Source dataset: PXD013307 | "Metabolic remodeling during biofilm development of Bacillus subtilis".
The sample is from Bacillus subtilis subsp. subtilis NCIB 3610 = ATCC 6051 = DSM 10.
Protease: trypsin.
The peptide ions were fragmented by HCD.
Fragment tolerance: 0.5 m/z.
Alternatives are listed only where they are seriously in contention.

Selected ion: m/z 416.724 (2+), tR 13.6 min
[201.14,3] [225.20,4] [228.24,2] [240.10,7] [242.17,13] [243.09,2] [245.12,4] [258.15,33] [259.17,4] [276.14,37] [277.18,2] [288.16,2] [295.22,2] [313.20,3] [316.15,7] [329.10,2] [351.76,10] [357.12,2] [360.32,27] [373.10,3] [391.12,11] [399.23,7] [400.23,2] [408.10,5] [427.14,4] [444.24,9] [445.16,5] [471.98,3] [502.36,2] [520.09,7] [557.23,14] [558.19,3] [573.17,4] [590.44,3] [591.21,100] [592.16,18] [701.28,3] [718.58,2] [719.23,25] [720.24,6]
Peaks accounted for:
y2 +EK 276.14
y3 +D 391.12
y4 +E 520.09
y5 +A 591.21
y6 +K 719.23
y6++ 360.32
b2 +LK 242.17
b3 +A 313.20
b5 +ED 557.23
y2-H2O 258.15
y3-H2O 373.10
y5-H2O 573.17
y6-H2O 701.28
b2-NH3 225.20
b3-H2O 295.22
b5 13C 558.19
y5 13C 592.16
y6 13C 720.24
Likeliest peptide: LKAEDEK (confident, 99%)
Elemental formula: C35H61N9O14; Monoisotopic mass: 831.4338 Da; Intensity explained: 78%; Cleavages seen: 5 of 6; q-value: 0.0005; Taxon: Bacillus subtilis; Order not fixed by the main ion series: E6-K7